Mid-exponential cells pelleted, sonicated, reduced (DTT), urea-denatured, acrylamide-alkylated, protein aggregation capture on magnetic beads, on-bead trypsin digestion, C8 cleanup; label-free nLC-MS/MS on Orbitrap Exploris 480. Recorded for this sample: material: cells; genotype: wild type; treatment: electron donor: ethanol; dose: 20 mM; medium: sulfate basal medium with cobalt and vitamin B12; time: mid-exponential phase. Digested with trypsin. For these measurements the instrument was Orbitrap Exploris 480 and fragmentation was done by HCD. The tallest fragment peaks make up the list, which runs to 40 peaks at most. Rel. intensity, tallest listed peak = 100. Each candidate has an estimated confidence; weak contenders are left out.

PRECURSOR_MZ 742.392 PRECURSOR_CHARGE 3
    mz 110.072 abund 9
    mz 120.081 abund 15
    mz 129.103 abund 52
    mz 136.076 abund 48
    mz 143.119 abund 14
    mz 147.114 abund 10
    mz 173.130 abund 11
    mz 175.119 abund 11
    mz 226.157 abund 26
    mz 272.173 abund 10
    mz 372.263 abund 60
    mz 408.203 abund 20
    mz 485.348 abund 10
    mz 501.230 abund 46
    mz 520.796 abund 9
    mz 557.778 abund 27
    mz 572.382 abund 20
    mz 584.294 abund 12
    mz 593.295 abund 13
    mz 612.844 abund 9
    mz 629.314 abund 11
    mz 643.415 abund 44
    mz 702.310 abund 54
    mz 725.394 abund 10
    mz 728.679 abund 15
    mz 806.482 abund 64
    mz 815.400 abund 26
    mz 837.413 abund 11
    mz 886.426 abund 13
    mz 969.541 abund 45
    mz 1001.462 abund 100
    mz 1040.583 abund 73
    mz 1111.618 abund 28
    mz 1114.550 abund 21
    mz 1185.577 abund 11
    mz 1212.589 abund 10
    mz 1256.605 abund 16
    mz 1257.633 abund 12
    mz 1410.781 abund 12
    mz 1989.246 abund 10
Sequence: KQSDENIADLAAYYASLPKK, 99%
Mods: none
Formula: C99H157N25O33
Share of listed intensity explained: 87%
Cleavages seen: 13 of 19
Source protein: Cytochrome C (C3Y92_17290, A0A4P6HNS2)
Order not shown by the fragments: K1-N6, P18-K19
Fragment matches:
- 147.114: y1
- 372.263: y3
- 485.348: y4
- 572.382: y5
- 643.415: y6
- 806.482: y7
- 969.541: y8
- 1040.583: y9
- 520.796: y9^2+
- 1111.618: y10
- 612.844: y11^2+
- 1410.781: y13
- 702.310: b6
- 815.400: b7
- 408.203: b7^2+
- 886.426: b8
- 1001.462: b9
- 501.230: b9^2+
- 1114.550: b10
- 557.778: b10^2+
- 1185.577: b11
- 593.295: b11^2+
- 1256.605: b12
- 129.103: y1-18
- 120.081: b2-18^2+
- 584.294: b11-18^2+
- 226.157: internal PK
- 136.076: Imm-Y